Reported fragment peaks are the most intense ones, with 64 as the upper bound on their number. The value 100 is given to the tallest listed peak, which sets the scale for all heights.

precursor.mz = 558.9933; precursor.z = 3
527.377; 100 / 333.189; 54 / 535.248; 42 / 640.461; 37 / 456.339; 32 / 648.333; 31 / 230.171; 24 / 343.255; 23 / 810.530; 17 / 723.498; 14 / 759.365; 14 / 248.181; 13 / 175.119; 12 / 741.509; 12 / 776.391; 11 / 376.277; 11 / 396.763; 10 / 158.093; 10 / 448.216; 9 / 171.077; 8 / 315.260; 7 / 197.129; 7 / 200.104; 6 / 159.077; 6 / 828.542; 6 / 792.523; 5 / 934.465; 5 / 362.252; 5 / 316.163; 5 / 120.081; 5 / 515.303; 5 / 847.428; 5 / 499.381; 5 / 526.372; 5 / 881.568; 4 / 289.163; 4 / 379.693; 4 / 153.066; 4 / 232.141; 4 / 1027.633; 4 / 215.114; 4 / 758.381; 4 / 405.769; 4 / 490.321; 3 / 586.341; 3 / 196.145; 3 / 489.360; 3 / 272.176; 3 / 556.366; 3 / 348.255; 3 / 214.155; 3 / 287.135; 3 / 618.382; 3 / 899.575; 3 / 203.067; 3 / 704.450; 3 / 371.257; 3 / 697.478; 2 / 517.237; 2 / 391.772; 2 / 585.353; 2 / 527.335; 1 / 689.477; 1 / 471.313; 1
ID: [TMT6plex]-ILALTSAQISDTGR, very strong
Modified residues: a TMT 6/10/11-plex tag on the N-terminus | Molecular formula: C69[13C]4H128N19[15N]O24 | Theoretical neutral mass: 1673.9515 Da | Mass error: +3.9 ppm | Source protein: Hemicentin-1 (HMCN1, Q96RW7) | Protein positions: 2067-2080 | Protein's organism: Homo sapiens | Measured neutral mass: 1673.958 Da | Order not fixed by the main ion series: none
Fragment annotation:
- 158.093: y1-NH3
- 159.077: SA internal
- 175.119: y1
- 200.104: AQ internal
- 203.067: SD internal
- 215.114: y2-NH3
- 230.171: tag ion
- 232.141: y2
- 287.135: SAQ internal
- 315.260: a1
- 316.163: y3-NH3
- 333.189: y3
- 343.255: b1
- 379.693: y7-H2O(2+)
- 448.216: y4
- 456.339: b2
- 499.381: a3
- 517.237: y5-H2O
- 527.377: b3
- 535.248: y5
- 640.461: b4
- 648.333: y6
- 723.498: b5-H2O
- 741.509: b5
- 758.381: y7-H2O
- 759.365: y7-NH3
- 776.391: y7
- 810.530: b6-H2O
- 828.542: b6
- 847.428: y8
- 881.568: b7-H2O
- 899.575: b7
- 934.465: y9
- 1027.633: b8

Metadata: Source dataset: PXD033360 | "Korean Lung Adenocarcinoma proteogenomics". The sample comes from Homo sapiens. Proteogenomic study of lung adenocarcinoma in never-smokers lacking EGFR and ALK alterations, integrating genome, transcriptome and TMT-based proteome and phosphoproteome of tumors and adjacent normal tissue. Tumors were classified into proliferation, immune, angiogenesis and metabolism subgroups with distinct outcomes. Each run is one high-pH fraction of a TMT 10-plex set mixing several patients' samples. Sample details: material: lung tissue; clinical group: never-smoker lung adenocarcinoma without EGFR or ALK alteration; extract: tryptic peptides, high-pH reversed-phase fraction, global proteome; fraction: 24. Digestion enzyme: trypsin. Fragmentation was carried out by HCD, with Q Exactive as the instrument.